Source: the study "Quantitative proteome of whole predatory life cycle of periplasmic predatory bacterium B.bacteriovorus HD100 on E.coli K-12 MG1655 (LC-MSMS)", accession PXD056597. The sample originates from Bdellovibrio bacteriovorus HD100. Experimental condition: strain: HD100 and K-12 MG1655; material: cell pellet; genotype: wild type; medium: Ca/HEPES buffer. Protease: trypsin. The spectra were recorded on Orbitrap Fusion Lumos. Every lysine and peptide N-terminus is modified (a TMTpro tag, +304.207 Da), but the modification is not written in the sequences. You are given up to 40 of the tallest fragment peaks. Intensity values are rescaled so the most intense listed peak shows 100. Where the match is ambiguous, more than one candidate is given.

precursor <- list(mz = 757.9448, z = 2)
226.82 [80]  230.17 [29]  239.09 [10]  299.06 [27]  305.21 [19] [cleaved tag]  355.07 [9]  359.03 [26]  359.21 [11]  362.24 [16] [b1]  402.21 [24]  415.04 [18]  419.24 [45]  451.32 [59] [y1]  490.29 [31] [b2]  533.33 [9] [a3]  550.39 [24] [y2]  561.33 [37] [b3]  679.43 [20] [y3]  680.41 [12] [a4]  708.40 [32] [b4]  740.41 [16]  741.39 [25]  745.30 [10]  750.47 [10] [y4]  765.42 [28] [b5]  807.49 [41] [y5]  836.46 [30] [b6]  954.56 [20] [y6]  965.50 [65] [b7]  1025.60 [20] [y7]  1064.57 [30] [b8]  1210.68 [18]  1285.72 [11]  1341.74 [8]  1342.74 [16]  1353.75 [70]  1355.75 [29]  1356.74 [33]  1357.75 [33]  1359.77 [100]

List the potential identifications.
GQAFGAEVK
Confidence: 99%

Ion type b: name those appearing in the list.
b1, b2, b3, b4, b5, b6, b7 and b8.

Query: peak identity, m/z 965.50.
The peak at m/z 965.50 comes from b7, that is, the first 7 residues (GQAFGAE), charge 1+.

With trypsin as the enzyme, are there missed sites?
Zero missed sites.

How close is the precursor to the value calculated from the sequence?
Theoretical m/z 757.9448; mass error 0.0 ppm.